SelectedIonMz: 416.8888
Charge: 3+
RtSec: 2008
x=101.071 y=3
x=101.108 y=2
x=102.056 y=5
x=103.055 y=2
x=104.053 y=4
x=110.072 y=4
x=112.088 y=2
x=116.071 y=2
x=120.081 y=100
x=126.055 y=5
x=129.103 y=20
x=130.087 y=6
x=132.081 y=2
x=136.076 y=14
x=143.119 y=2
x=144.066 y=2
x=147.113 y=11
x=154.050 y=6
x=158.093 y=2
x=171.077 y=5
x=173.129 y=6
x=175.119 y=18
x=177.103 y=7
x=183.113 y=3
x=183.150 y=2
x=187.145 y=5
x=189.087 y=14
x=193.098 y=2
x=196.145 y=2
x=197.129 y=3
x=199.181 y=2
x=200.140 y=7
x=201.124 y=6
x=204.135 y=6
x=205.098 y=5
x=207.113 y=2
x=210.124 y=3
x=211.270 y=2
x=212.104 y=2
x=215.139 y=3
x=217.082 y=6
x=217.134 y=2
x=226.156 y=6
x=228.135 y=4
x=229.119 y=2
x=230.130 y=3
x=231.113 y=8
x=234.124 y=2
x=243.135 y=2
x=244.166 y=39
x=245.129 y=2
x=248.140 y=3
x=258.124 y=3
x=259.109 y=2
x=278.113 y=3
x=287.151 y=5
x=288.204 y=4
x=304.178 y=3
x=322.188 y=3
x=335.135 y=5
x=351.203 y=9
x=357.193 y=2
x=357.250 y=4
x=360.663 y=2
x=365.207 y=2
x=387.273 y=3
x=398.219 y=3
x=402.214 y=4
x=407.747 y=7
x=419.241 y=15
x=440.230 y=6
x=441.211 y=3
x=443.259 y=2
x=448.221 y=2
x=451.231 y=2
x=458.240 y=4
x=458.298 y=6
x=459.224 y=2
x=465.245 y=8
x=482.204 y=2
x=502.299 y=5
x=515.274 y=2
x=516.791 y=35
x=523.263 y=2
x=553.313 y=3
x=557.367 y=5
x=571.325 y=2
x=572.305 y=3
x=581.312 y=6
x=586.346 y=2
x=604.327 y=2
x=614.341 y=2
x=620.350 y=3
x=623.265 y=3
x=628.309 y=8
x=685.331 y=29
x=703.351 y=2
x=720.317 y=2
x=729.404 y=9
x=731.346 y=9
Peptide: SEFRPNVPFR (99%)
Mods: none; Formula: C57H85N17O15; Calculated monoisotopic mass: 1247.6411 Da; Precursor error: +2.8 ppm; Explained intensity: 40%; Cleavages seen: 8 of 9; Source protein: (S)-3-amino-2-methylpropionate transaminase (LOC116302379, A0A6P8IL65); Protein positions: 376-385; Observed mass: 1247.645 Da; Order not fixed by the main ion series: P5-N6
Marked peaks: imm(F) 120.081 | y8^2+ 516.791 | y1 175.119 | y3 419.241 | a2 189.087 | b6 731.346 | y6 729.404 | b2 217.082 | y9^2+ 581.312 | imm(E) 102.056 | int. NVPF 458.240 | y3-17 402.214 | y3^2+ 210.124 | y9-18^2+ 572.305 | y2 322.188 | y2-18 304.178 | y1-17 158.093 | int. FRPN 515.274 | imm(R-17) 112.088 | y7^2+ 443.259 | a6 703.351 | y6^2+ 365.207

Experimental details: Sample: Actinia fragacea. Conditions of this sample: extract: SDT buffer protein extract, trypsin digest. The peptides come from proteins digested with trypsin. For these measurements the instrument was Q Exactive HF and fragmentation was done by HCD.